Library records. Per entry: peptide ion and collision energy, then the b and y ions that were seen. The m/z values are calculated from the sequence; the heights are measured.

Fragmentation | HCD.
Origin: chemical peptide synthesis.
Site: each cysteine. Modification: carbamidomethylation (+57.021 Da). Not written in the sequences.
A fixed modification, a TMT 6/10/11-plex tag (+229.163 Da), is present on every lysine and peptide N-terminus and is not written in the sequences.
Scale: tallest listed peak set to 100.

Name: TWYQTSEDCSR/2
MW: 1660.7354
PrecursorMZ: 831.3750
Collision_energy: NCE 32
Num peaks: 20
175.119 19 y1
262.151 6 y2
331.218 50 b1
422.182 100 y3
517.297 30 b2
537.209 25 y4
666.251 3 y5
680.361 26 b3
753.283 16 y6
808.419 36 b4
854.331 21 y7
909.467 17 b5
982.389 22 y8
996.499 10 b6
1125.541 17 b7
1145.453 34 y9
1240.568 47 b8
1331.532 43 y10
1400.599 5 b9
1487.631 10 b10

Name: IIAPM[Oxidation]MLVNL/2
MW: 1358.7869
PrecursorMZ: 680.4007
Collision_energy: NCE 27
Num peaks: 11
132.102 3 y1
246.145 57 y2
343.254 3 b1
345.213 17 y3
456.338 9 b2
458.297 2 y4
527.375 43 b3
771.464 100 b5
902.504 81 b6
1015.588 40 b7
1114.657 40 b8

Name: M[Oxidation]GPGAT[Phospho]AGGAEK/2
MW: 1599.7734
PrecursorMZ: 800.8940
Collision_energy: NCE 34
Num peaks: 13
376.276 28 y1
377.206 25 b1
434.227 14 b2
505.318 9 y2
576.355 5 y3
588.301 2 b4
612.795 2 y11^2+
633.377 11 y4
659.338 10 b5
690.398 26 y5
761.435 100 y6
1167.561 4 y10
1224.582 3 y11

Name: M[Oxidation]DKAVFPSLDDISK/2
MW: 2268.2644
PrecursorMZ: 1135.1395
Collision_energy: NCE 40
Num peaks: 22
376.276 44 y1
377.206 2 b1
463.308 61 y2
492.233 4 b2
576.392 64 y3
691.419 45 y4
806.446 13 y5
847.447 1 b11^2+
849.490 6 b3
889.527 12 y12^2+
919.530 12 y6
920.528 12 b4
947.040 2 y13^2+
1006.562 8 y7
1019.596 5 b5
1103.615 100 y8
1166.664 3 b6
1250.683 23 y9
1349.751 7 y10
1350.749 5 b8
1420.788 5 y11
1778.046 1 y12

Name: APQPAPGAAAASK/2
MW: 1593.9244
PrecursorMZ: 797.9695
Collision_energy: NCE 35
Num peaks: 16
301.207 73 b1
376.276 12 y1
451.269 32 y8^2+
463.308 12 y2
526.319 43 b3
534.345 18 y3
535.314 24 y10^2+
605.382 13 y4
647.869 11 y12^2+
676.419 9 y5
694.409 28 b5
747.456 12 y6
901.530 100 y8
972.568 9 y9
1069.620 72 y10
1294.732 44 y12